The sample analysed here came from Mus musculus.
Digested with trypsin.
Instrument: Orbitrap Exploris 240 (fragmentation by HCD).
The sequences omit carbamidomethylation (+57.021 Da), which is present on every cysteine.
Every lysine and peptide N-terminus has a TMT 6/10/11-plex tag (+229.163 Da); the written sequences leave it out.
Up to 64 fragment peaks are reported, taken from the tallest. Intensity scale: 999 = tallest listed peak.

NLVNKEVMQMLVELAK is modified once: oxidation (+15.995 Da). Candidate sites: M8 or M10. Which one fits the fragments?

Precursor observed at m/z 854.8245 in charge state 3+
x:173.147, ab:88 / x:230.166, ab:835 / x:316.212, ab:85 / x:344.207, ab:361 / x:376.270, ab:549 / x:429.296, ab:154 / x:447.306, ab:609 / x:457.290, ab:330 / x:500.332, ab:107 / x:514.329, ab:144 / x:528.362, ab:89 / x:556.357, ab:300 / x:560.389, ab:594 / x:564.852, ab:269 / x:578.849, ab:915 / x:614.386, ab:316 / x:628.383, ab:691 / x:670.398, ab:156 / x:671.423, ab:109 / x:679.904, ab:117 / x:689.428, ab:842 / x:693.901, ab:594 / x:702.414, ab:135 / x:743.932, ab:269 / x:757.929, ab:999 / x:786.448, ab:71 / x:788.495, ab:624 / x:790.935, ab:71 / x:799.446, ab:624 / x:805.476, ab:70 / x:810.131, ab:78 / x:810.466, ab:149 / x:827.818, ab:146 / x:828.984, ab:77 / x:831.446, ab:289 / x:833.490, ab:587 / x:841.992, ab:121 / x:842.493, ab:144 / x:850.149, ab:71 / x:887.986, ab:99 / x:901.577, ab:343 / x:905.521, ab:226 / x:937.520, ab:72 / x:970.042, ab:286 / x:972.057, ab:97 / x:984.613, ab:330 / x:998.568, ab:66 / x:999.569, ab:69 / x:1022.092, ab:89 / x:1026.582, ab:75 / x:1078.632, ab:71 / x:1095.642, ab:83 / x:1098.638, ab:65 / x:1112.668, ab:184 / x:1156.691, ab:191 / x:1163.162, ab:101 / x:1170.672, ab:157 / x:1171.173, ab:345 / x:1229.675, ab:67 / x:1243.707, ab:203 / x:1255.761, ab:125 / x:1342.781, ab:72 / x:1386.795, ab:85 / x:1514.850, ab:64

The position is M10, as in NLVNKEVMQM[Oxidation]LVELAK. b8++ at 693.901, b9++ at 757.929 and b8+ at 1386.795 can be matched with the modification on M10, but not with it on M8.

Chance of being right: 99%
Assigned peaks:
230.17: intact tag
316.21: a1+
344.21: b1+
376.27: y1+
429.30: a2+
447.31: y2+
457.29: b2+
514.33: b5++
528.36: a3+
556.36: b3+
560.39: y3+
578.85: b6++
628.38: b7++
670.40: b4+
671.42: y4-H2O+
689.43: y4+
693.90: b8++
757.93: b9++
788.50: y5+
831.45: b10++
833.49: precursor-CH4SO+++
887.99: b11++
901.58: y6+
937.52: b12++
984.61: y7-CH4SO+
1112.67: y8-CH4SO+
1156.69: b6+
1243.71: y9-CH4SO+
1255.76: b7+
1342.78: y10-CH4SO+
1386.80: b8+
1514.85: b9+